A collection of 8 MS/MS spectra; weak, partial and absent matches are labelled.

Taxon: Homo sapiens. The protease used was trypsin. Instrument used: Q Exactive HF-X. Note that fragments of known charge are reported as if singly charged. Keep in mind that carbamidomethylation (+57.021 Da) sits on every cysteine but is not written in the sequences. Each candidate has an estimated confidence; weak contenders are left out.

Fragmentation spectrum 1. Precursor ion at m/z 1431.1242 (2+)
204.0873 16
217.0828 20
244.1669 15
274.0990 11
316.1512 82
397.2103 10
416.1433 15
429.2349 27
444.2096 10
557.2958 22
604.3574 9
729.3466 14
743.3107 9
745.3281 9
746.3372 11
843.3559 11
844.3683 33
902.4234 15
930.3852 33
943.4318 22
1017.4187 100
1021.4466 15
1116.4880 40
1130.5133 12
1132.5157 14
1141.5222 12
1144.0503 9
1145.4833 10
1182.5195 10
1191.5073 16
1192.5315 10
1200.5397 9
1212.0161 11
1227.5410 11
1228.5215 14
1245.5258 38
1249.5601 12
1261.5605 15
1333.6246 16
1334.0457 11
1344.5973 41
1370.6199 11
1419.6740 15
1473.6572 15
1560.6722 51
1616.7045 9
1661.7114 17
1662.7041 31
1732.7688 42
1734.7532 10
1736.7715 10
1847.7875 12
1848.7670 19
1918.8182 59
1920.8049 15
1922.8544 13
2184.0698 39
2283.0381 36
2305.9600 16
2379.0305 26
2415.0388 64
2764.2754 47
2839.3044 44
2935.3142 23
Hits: {"TDVIQGDDVADATSEVEVSSTSETT(ph)PK": 0.60, "TDVIQGDDVADATSEVEVSSTSET(ph)TPK": 0.20, "TDVIQGDDVADATSEVEVSSTS(ph)ETTPK": 0.10}
Protein: E3 SUMO-protein ligase RanBP2 (RANBP2, P49792)
Labelled peaks (first sequence): 244.1669 (y2), 843.3559 (y7), 930.3852 (y8), 1017.4187 (y9), 1116.4880 (y10), 1245.5258 (y11), 1344.5973 (y12), 1473.6572 (y13), 1560.6722 (y14), 1661.7114 (y15), 1732.7688 (y16), 1847.7875 (y17), 1918.8182 (y18), 217.0828 (b2), 316.1512 (b3), 429.2349 (b4), 557.2958 (b5), 729.3466 (b7), 844.3683 (b8), 943.4318 (b9), 1200.5397 (b12), 2415.0388 (y23-H2O), 1182.5195 (b12-H2O), 1370.6199 (b14-H2O), 416.1433 (QGDD internal), 1662.7041 (y15 isotope)

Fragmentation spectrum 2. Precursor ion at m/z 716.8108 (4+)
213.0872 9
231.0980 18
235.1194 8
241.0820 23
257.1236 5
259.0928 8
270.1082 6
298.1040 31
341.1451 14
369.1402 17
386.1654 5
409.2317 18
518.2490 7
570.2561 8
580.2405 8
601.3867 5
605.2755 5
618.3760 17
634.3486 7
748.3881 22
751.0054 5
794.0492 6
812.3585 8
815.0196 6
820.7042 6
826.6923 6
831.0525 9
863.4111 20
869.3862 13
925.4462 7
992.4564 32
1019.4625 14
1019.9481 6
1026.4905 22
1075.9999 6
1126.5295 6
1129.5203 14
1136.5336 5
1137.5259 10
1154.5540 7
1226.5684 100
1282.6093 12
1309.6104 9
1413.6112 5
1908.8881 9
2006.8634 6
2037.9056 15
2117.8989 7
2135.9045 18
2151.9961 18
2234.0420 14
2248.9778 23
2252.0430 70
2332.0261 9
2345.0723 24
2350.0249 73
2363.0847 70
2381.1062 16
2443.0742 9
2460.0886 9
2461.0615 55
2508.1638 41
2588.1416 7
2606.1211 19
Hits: {"EEGAQTLEEDRAQT(ph)PHEDGGPQPHR": 0.99}
PTMs: phosphorylation on T14
Protein: E3 ubiquitin-protein ligase TRIM56 (TRIM56, Q9BRZ2)
Labelled peaks: 409.2317 (y3), 634.3486 (y5), 748.3881 (y7), 863.4111 (y8), 992.4564 (y9), 1129.5203 (y10), 1226.5684 (y11), 2006.8634 (y17), 2135.9045 (y18), 2248.9778 (y19), 2350.0249 (y20), 826.6923 (y21 3+), 2606.1211 (y23), 869.3862 (y23 3+), 259.0928 (b2), 605.2755 (y11-NH3 2+), 1309.6104 (y12-H3PO4), 1908.8881 (y17-H3PO4), 2037.9056 (y18-H3PO4), 2117.8989 (y18-H2O), 1019.4625 (y18-H3PO4 2+), 1075.9999 (y19-H3PO4 2+), 2252.0430 (y20-H3PO4), 2332.0261 (y20-H2O), 1126.5295 (y20-H3PO4 2+), 2460.0886 (y21-H2O), 2461.0615 (y21-NH3), 2508.1638 (y23-H3PO4), 2588.1416 (y23-H2O), 241.0820 (b2-H2O), 298.1040 (b3-H2O), 369.1402 (b4-H2O), 231.0980 (a2), 235.1194 (PH internal), 257.1236 (GAQ internal), 386.1654 (EGAQ internal)

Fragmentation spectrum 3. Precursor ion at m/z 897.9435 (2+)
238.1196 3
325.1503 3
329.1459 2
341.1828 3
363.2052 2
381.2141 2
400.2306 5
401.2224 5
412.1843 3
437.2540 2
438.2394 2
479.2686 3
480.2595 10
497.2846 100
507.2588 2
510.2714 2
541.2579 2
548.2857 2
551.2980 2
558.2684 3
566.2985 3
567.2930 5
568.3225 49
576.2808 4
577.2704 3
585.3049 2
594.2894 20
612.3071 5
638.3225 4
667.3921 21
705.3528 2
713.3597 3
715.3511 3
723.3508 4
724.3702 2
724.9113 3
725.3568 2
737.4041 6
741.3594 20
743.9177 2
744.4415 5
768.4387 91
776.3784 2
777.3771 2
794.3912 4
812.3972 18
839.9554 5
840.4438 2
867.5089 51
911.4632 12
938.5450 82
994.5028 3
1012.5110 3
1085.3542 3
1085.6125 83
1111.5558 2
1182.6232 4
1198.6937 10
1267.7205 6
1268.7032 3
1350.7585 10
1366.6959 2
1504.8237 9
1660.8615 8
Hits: {"SSGPT(ph)SLFAVTVAPPGAR": 0.65, "SSGPTS(ph)LFAVTVAPPGAR": 0.20, "S(ph)SGPTSLFAVTVAPPGAR": 0.05}
Protein: Heterogeneous nuclear ribonucleoprotein U (HNRNPU, Q00839)
Labelled peaks (first sequence): 400.2306 (y4), 497.2846 (y5), 568.3225 (y6), 667.3921 (y7), 768.4387 (y8), 867.5089 (y9), 938.5450 (y10), 1085.6125 (y11), 1198.6937 (y12), 329.1459 (b4), 480.2595 (y5-NH3), 551.2980 (y6-NH3), 1267.7205 (y13-H2O), 1268.7032 (y13-NH3), 725.3568 (y14-NH3 2+), 412.1843 (b5-H3PO4), 612.3071 (b7-H3PO4)

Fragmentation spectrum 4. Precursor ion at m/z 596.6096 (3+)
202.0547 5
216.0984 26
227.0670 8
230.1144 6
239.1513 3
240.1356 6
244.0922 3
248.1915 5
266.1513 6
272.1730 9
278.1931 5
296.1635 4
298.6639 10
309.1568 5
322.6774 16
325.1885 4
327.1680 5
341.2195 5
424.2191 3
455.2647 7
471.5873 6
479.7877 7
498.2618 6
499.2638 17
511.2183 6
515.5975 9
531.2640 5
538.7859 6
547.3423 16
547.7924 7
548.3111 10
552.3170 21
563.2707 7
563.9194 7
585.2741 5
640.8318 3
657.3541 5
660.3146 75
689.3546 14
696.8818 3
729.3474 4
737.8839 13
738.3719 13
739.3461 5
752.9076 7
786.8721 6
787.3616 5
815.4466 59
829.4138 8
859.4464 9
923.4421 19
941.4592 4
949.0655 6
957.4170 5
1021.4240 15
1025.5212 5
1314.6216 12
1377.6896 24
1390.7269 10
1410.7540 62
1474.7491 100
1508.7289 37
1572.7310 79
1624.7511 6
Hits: {"TNPPTQKPPS(ph)PPM(ox)SGR": 0.90}
PTMs: phosphorylation on S10 and oxidation on M13
Protein: Abl interactor 1 (ABI1, Q8IZP0)
Labelled peaks: 563.2707 (y5), 660.3146 (y6), 1021.4240 (y9), 511.2183 (y9 2+), 1572.7310 (y14), 786.8721 (y14 2+), 216.0984 (b2), 499.2638 (y5-CH4SO), 729.3474 (y7-H3PO4), 923.4421 (y9-H3PO4), 1314.6216 (y12-CH4SO), 640.8318 (y12-H3PO4 2+), 1377.6896 (y13-H3PO4), 689.3546 (y13-H3PO4 2+), 1474.7491 (y14-H3PO4), 1508.7289 (y14-CH4SO), 737.8839 (y14-H3PO4 2+), 424.2191 (b8-NH3 2+), 230.1144 (TQ internal), 296.1635 (PPT internal), 309.1568 (NPP internal), 327.1680 (PTQ internal), 455.2647 (PTQK internal), 552.3170 (PPTQK internal)

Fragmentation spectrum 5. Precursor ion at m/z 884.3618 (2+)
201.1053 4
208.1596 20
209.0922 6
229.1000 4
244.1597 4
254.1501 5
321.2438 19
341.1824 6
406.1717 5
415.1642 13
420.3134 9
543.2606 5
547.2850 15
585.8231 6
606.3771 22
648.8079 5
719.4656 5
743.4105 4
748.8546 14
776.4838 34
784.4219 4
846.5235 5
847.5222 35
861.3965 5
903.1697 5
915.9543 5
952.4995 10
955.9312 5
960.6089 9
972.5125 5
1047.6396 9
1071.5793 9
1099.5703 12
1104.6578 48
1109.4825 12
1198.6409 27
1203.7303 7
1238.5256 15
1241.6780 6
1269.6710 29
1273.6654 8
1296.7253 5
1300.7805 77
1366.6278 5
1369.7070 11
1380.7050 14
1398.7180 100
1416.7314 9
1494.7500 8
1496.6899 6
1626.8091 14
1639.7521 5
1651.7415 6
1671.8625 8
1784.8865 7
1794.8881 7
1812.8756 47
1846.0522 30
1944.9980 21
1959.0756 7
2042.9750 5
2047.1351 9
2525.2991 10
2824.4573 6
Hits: {"S(ph)SFKETFMCEFFK": 0.85}
PTMs: phosphorylation on S1
Protein: Ras GTPase-activating protein 2 (RASA2, Q15283)
Labelled peaks: 1109.4825 (y8), 1238.5256 (y9), 1366.6278 (y10)

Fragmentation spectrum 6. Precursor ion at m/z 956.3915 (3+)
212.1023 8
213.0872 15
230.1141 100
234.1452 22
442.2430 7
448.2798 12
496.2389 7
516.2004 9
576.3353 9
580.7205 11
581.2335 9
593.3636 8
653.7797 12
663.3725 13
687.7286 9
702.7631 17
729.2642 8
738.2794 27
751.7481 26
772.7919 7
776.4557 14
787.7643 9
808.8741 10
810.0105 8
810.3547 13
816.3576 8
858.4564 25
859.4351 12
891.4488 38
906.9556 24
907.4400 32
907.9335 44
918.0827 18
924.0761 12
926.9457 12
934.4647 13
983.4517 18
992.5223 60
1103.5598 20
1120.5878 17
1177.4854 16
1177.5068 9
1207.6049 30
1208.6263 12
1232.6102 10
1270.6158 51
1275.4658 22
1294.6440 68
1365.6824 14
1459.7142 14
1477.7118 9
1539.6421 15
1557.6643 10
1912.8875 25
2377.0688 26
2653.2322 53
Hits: {"GLRDS(ph)HSS(ph)EEDEASSQTDLSQTISK": 0.40, "GLRDS(ph)HS(ph)SEEDEASSQTDLSQTISK": 0.35, "GLRDSHS(ph)S(ph)EEDEASSQTDLSQTISK": 0.25}
Protein: Torsin-1A-interacting protein 1 (TOR1AIP1, Q5JTV8)
Labelled peaks (first sequence): 234.1452 (y2), 448.2798 (y4), 576.3353 (y5), 663.3725 (y6), 776.4557 (y7), 992.5223 (y9), 1120.5878 (y10), 1207.6049 (y11), 1294.6440 (y12), 1365.6824 (y13), 442.2430 (b4), 751.7481 (b12 2+), 1103.5598 (y10-NH3), 1477.7118 (y14-NH3), 729.2642 (b6-NH3), 516.2004 (b9-H3PO4 2+), 580.7205 (b10-H3PO4 2+), 1275.4658 (b11-H3PO4), 702.7631 (b12-H3PO4 2+), 738.2794 (b13-H3PO4 2+)

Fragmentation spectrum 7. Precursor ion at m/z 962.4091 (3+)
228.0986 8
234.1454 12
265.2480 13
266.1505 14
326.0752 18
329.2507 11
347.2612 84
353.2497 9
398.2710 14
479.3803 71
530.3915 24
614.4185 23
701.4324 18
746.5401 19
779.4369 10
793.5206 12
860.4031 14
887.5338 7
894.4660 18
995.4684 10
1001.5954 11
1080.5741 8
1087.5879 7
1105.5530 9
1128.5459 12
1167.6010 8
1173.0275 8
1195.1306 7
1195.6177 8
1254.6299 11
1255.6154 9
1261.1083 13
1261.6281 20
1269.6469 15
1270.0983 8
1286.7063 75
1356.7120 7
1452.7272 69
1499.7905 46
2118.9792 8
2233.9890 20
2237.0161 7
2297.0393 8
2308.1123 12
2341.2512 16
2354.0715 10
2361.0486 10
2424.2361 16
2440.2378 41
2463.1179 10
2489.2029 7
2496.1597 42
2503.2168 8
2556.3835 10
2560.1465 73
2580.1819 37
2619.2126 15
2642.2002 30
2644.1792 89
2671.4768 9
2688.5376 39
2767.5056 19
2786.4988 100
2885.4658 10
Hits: {"S(ph)GTPTQDEM(ox)M(ox)DKPTSSSVDTMSLLSK": 0.60, "SGT(ph)PTQDEM(ox)M(ox)DKPTSSSVDTMSLLSK": 0.30}
Protein: Regulation of nuclear pre-mRNA domain-containing protein 2 (RPRD2, Q5VT52)
Labelled peaks (first sequence): 234.1454 (y2), 779.4369 (y7), 894.4660 (y8), 1080.5741 (y10), 1167.6010 (y11), 1254.6299 (y12), 1452.7272 (y14), 995.4684 (y18 2+), 2118.9792 (y19), 2233.9890 (y20), 2463.1179 (y22), 2560.1465 (y23), 326.0752 (b3), 1173.0275 (y21-NH3 2+), 2496.1597 (y23-CH4SO), 2644.1792 (y24-NH3), 228.0986 (b3-H3PO4)

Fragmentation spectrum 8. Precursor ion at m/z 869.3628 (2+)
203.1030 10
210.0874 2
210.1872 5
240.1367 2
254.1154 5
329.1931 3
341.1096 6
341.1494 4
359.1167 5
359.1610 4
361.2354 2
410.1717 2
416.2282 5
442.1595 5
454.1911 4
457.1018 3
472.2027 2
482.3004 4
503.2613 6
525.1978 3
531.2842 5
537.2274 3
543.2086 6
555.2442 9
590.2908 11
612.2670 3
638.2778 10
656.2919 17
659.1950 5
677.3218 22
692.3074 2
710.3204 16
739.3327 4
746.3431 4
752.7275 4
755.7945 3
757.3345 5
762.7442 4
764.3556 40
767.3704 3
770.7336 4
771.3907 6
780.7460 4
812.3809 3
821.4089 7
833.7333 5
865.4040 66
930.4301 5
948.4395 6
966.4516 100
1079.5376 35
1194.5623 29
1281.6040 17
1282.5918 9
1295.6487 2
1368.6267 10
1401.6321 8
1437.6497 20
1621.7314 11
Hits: {"TTS(ph)SSDLTTSSSSSGPR": 0.90}
PTMs: phosphorylation on S3
Protein: DDB1- and CUL4-associated factor 10 (DCAF10, Q5QP82)
Labelled peaks: 329.1931 (y3), 416.2282 (y4), 503.2613 (y5), 590.2908 (y6), 677.3218 (y7), 764.3556 (y8), 865.4040 (y9), 966.4516 (y10), 1079.5376 (y11), 1194.5623 (y12), 1281.6040 (y13), 1368.6267 (y14), 203.1030 (b2), 659.1950 (b6), 746.3431 (y8-H2O), 948.4395 (y10-H2O), 1437.6497 (y15-H3PO4), 359.1610 (b4-H3PO4)